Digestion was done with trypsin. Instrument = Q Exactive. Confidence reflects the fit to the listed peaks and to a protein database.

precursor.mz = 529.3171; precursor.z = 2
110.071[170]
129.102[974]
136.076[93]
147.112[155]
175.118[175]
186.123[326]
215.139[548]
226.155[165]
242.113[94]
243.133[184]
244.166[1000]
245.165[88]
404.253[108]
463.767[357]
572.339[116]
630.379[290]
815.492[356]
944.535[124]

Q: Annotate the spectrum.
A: 147.112 -> y1 +K; 244.166 -> y2 +P; 630.379 -> y6; 815.492 -> y8 +GK; 944.535 -> y9 +E; 243.133 -> b2 +IE; 129.102 -> y1-18; 226.155 -> y2-18; 463.767 -> y9-18(2+); 215.139 -> a2; 186.123 -> int. GK

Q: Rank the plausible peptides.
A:
#1 IEGKLSSVPK (confidence 99%)

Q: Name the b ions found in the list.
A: b2.

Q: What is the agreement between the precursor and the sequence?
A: The computed m/z is 529.3162; the error is therefore +1.6 ppm.

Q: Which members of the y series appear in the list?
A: y1, y2, y6, y8 and y9.

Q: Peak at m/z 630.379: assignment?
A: Ion: y6. m/z: 630.379. Corresponds to the last 6 residues (LSSVPK), charge 1+.